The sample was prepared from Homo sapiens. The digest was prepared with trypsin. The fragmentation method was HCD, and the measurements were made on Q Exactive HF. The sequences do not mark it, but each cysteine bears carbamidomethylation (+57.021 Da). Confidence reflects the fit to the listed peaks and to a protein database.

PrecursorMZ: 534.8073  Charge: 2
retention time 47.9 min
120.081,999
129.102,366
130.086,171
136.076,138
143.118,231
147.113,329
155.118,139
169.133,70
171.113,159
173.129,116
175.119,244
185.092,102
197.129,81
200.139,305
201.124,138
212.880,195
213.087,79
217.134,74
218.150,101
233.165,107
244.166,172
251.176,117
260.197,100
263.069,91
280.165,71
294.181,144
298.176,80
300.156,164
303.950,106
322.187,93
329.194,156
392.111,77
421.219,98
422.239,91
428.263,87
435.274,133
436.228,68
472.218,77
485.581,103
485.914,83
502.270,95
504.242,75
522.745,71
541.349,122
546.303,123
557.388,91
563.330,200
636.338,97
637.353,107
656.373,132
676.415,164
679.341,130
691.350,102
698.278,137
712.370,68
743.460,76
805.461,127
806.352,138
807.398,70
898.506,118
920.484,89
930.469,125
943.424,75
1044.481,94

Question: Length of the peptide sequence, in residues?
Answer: It has 10 residues.

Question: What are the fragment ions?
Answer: 175.119 y1, 143.118 a2, 300.156 b3, 171.113 b2, 329.194 y3, 656.373 y6, 541.349 y5, 898.506 y8, 428.263 y4

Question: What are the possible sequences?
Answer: AVELDLVPGR
Certainty: 0.99
Competing matches: none